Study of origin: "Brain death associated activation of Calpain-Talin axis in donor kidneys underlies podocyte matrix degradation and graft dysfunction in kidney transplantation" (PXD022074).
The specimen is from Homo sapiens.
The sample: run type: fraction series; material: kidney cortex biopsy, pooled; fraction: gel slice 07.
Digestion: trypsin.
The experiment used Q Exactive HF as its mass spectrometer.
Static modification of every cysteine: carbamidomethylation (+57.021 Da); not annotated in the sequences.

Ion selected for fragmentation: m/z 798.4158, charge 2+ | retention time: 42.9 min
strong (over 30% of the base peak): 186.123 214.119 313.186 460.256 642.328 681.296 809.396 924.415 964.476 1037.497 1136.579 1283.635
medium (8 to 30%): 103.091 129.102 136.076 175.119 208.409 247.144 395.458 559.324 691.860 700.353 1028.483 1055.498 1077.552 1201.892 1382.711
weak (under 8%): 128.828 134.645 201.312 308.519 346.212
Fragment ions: y1 175.12, y7 681.30, y8 809.40, y9 924.42, y10 1037.50, y11 1136.58, y12 1283.64, y12²⁺ 642.33, y13 1382.71, y13²⁺ 691.86, b2 214.12, b3 313.19, b4 460.26, b5 559.32, a2 186.12, int VF 247.14, int VVF 346.21
First choice: NVVFVIDKSGSMSGR
Probability: 99%
Modified residues: none | Molecular formula: C68H114N20O22S | Calculated mass: 1594.8137 Da | Precursor error: +2.1 ppm | Explained intensity: 80% | Bond coverage: 8 of 14 | Neutral mass: 1594.817 Da